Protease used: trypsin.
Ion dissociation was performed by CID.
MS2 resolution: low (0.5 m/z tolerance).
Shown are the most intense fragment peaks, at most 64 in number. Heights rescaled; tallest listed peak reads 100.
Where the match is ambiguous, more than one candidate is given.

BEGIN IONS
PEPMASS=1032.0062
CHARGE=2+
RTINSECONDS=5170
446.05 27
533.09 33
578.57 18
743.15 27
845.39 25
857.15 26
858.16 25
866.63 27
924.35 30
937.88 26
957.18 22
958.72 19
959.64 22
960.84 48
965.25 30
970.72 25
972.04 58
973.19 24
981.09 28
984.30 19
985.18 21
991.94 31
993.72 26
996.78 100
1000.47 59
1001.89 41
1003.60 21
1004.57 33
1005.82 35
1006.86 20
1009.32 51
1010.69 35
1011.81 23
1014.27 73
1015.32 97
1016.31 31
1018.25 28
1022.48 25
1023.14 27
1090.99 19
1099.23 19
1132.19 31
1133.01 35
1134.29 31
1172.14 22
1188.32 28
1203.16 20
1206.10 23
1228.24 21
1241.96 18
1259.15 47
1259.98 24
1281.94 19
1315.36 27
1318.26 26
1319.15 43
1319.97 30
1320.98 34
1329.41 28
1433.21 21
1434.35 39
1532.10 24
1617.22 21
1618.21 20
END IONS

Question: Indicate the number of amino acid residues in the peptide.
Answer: Residue count: 20.

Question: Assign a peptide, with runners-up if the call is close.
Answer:
  AGGFLALDWC(cam)DGGPLSSLAR, probability 99%

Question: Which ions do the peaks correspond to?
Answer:
y4 or b5 446.05
y5 533.09
y7 743.15
y9 857.15
y10 972.04
y10+i 973.19
y19^2 996.78
p-H2O^2 1023.14
y11 1132.19
b11-H2O 1188.32
y12 1318.26

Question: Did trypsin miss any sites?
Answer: None were missed.

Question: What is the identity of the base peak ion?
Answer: Ion y19^2 is the peak at m/z 996.78: the last 19 residues (GGFLALDWCDGGPLSSLAR), charge 2+.

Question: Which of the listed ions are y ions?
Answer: y5, y7, y9, y10, y11, y12 and y19.

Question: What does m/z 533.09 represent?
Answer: m/z 533.09 is due to y5, that is, the last 5 residues (SSLAR), charge 1+.